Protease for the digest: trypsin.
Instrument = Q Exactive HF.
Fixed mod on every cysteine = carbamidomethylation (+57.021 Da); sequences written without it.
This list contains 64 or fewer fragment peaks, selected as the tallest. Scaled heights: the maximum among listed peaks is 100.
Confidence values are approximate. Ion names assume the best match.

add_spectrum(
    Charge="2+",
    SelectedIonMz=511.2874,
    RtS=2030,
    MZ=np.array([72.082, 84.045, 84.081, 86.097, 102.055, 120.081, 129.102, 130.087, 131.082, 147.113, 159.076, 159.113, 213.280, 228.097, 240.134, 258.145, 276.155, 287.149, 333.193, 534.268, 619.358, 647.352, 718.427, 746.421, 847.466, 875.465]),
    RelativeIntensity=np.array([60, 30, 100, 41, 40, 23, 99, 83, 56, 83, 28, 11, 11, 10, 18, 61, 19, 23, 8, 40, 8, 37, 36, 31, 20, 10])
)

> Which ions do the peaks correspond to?
147.11 [y1 +K], 276.16 [y2 +E], 534.27 [b4], 647.35 [b5 +L], 746.42 [b6 +V], 875.47 [b7 +E], 129.10 [y1-18], 130.09 [y1-17], 258.15 [y2-18], 287.15 [b2-17], 619.36 [a5], 718.43 [a6], 847.47 [a7], 72.08 [immonium V], 84.05 [immonium E-18], 84.08 [immonium K-17], 86.10 [immonium L/I], 102.06 [immonium E], 120.08 [immonium F]

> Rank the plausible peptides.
{"FRTELVEK": "firm"}

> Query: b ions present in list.
b4, b5, b6 and b7.

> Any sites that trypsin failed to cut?
It contains 1, located after R2.

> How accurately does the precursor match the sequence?
Computed m/z 511.2875, giving -0.1 ppm error.